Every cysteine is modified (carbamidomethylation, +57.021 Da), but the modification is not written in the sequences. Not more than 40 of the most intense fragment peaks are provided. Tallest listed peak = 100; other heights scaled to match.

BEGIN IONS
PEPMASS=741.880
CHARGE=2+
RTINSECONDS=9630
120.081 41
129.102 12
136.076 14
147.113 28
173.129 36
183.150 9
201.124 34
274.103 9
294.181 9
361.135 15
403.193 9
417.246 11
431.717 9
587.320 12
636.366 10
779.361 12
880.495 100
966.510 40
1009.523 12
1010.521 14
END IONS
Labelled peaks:
* 120.081 = imm(F)
* 129.102 = y1-18
* 147.113 = y1
* 173.129 = a2
* 201.124 = b2
* 274.103 = internal SDA
* 294.181 = y2
* 361.135 = internal SSDA
* 587.320 = internal PFSALA
* 636.366 = y6
* 880.495 = y8
Sequence: LSSDAEPFSALAFK - high
Formula: C68H103N15O22
Backbone bonds with an ion: 5 of 13
From protein: Elongation factor G, mitochondrial (THAPSDRAFT_25629, B8CET1)
Position in protein: 390-403
Order not fixed by the main ion series: L1-S2, S3-E6, P7-F8, S9-A12

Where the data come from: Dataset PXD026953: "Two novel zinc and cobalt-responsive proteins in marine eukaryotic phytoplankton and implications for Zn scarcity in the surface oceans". Conditions of this sample: organism: Thalassiosira pseudonana; strain: CCMP1335; material: whole cells; treatment: zinc added (no cobalt); time: log phase; medium: EDTA-buffered trace metal seawater medium. The digesting enzyme was trypsin. MS instrument: Q Exactive.